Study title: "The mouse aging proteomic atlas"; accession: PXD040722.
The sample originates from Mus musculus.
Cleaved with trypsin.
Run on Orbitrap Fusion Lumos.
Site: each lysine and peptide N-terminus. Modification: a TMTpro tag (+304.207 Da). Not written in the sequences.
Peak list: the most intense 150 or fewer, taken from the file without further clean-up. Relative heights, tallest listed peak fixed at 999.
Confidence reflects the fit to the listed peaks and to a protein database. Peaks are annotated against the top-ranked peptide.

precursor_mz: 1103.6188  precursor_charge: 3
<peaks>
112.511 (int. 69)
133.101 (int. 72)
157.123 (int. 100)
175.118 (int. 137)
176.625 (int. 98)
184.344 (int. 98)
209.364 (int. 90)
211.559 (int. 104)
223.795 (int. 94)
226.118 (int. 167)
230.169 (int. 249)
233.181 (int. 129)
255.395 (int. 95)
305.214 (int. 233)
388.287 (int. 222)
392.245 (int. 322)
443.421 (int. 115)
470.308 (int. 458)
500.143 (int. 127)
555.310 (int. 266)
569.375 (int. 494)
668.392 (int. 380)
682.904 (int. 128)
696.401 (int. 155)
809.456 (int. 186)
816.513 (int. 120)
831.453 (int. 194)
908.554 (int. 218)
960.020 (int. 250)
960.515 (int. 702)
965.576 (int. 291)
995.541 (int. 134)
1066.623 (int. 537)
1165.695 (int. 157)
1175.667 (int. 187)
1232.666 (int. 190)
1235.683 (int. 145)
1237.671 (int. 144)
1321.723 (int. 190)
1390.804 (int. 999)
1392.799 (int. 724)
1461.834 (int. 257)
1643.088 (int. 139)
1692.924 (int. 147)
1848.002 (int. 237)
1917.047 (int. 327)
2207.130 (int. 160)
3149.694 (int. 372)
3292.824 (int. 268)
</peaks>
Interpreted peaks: 175.118: y1 | 470.308: y4 | 569.375: y5 | 908.554: y8 | 965.576: y9 | 1066.623: y10 | 1165.695: y11 | 1390.804: y13 | 1461.834: y14 | 1917.047: y18 | 392.245: b1 | 555.310: b2 | 668.392: b3 | 831.453: b4 | 1392.799: b6 | 809.456: b8++ | 1848.002: b10 | 960.020: b11++ | 226.118: int(PQ) | 305.214: intact tag
Candidate peptides:
1) SYIYEKPQTEAPQVTGPIEVPVVR - 99%
Elemental formula: C139[13C]14H244N32[15N]4O44
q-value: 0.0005
Source protein: Cysteine-rich protein 2 (Crip2, Q9DCT8)
Residues: 74-97
Species: Mus musculus
Cleavage: one end was not made by the enzyme